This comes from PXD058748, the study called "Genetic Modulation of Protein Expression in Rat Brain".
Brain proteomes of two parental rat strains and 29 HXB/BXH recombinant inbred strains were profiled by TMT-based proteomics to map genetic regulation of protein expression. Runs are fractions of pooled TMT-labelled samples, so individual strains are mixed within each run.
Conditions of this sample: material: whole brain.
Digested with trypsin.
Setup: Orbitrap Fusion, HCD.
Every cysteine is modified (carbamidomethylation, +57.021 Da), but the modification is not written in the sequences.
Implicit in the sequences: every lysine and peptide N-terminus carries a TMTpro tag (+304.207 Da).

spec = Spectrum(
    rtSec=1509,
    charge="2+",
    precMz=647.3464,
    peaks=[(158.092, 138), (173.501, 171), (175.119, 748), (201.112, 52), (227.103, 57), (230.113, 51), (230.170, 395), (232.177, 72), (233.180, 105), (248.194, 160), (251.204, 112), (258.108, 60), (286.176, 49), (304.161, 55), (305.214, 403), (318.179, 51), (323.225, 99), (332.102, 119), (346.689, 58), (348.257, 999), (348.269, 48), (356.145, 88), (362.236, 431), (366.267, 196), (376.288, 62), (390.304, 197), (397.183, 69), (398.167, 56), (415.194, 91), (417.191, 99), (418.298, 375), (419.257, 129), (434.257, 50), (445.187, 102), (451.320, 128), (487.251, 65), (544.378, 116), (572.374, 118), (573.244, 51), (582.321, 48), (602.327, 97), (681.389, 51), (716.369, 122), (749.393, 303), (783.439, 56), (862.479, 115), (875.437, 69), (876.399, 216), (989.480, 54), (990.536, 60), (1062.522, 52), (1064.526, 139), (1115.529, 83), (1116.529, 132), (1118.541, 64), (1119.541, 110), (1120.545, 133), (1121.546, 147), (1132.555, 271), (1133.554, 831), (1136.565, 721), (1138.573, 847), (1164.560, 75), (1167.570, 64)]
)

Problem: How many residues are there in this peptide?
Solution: 9 residues in total.

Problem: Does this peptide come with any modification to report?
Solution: No, none to report.

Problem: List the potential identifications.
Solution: {"LCGGGIQER": 0.99}

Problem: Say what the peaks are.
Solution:
175.119,y1
304.161,y2
602.327,y5
716.369,y7
876.399,y8
418.298,b1
749.393,b5
862.479,b6
990.536,b7
158.092,y1-NH3
415.194,y3-NH3
390.304,a1
332.102,int CGGG
305.214,whole tag